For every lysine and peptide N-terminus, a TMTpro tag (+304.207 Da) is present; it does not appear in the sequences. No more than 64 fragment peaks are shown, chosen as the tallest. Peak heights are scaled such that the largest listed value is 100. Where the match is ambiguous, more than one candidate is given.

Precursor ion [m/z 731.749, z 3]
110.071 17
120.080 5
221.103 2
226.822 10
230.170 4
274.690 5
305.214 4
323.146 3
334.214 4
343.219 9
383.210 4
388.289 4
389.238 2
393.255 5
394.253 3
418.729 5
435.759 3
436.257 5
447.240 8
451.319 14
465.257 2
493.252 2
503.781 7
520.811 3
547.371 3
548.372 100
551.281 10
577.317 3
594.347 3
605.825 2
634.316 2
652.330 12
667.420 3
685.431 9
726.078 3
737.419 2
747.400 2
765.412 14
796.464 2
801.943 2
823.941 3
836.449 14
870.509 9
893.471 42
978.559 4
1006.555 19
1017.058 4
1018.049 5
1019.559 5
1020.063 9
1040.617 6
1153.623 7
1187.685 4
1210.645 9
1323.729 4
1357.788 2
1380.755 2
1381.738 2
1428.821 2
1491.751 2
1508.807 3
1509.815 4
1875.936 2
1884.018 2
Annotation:
- y1 +K, 451.319
- y2 +P, 548.372
- y2++, 274.690
- y3 +H, 685.431
- y3++, 343.219
- y5 +GQ, 870.509
- y5++, 435.759
- y7 +GI, 1040.617
- y7++, 520.811
- y8 +F, 1187.685
- y8++, 594.347
- y10 +GI, 1357.788
- y11 +A, 1428.821
- b1 +M, 436.257
- b2 +D, 551.281
- b3 +T, 652.330
- b4 +L, 765.412
- b5 +A, 836.449
- b6 +G, 893.471
- b7 +I, 1006.555
- b8 +F, 1153.623
- b9 +G, 1210.645
- b10 +I, 1323.729
- b11 +G, 1380.755
- b12 +Q, 1508.807
- y3-H2O, 667.420
- y4-NH3, 796.464
- b3-H2O, 634.316
- b4-H2O, 747.400
- a4, 737.419
- a7, 978.559
- parent-NH3+++, 726.078
- GQH internal, 323.146
- immonium H, 110.071
- immonium F, 120.080
- whole tag, 305.214
- b12 isotope, 1509.815
Peptide: MDTLAGIFGIGQHPK 99%
PTMs: only the fixed ones
Calculated monoisotopic mass: 2192.2273 Da
Matched intensity: 77%
Backbone bonds with an ion: 14 of 14

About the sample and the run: Enzymatic digestion was performed using trypsin. Instrument of acquisition: Orbitrap Fusion Lumos.